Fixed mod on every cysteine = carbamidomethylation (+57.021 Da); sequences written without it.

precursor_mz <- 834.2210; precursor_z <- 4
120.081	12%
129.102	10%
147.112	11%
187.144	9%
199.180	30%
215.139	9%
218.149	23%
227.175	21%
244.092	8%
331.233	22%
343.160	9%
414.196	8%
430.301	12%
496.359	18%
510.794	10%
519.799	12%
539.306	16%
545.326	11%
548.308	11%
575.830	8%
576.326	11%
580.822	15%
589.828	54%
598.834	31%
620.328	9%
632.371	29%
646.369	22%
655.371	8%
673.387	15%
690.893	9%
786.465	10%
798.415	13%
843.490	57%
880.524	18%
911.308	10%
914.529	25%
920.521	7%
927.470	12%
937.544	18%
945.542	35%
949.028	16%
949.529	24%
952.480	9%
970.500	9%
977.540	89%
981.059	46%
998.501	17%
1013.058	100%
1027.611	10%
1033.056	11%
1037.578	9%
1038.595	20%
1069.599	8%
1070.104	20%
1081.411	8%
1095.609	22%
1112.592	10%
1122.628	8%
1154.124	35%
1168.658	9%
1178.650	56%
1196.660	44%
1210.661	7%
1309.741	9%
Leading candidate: IILRPASEGTGTIAGGAM[Oxidation]RPVLELAGIQDVIAK (99%)
Modifications: oxidation on M18 | Calculated mass: 3332.8490 Da | Error: +1.8 ppm | Intensity explained: 85% | Bond coverage: 22 of 32 | Observed mass: 3332.855 Da | Order not shown by the fragments: L3-R4, P5-E8, A17-V21, L22-E23
Assignments:
y1+ 147.112
y2+ 218.149
y3+ 331.233
y4+ 430.301
y5+ 545.326
y6+ 673.387
y7+ 786.465
y8+ 843.490
y9+ 914.529
y10+ 1027.611
y17++ 920.521
y18++ 949.028
y19++ 977.540
y20++ 1013.058
y21++ 1069.599
b2+ 227.175
b4+ 496.359
b8+ 880.524
b9+ 937.544
b10+ 1038.595
b10++ 519.799
b11+ 1095.609
b11++ 548.308
b12+ 1196.660
b12++ 598.834
b13+ 1309.741
b13++ 655.371
b14++ 690.893
b21++ 1033.056
b23++ 1154.124
b24++ 1210.661
y1-H2O+ 129.102
y19-CH4SO++ 945.542
y20-CH4SO++ 981.059
b10-H2O++ 510.794
b11-H2O++ 539.306
b12-H2O+ 1178.650
b12-H2O++ 589.828
b13-H2O++ 646.369
a2+ 199.180
a12+ 1168.658
int(TI-CO) 187.144
int(TI) 215.139
int(QD) 244.092
int(QDV) 343.160
int(GIQD) 414.196
y18++ M+1 949.529
y21++ M+1 1070.104

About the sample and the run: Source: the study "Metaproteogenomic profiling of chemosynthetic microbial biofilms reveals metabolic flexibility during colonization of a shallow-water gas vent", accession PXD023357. Recorded for this sample: organism: microbial mat metagenome (Epsilon- and Gammaproteobacteria); material: filamentous microbial biofilm; setting: shallow-water marine gas vent, about 3 m depth; extract: total protein, Laemmli buffer and urea, in-gel trypsin digest; method: label-free nanoLC-MS/MS, C18, Q Exactive HF, data-dependent acquisition. The sample was digested using trypsin.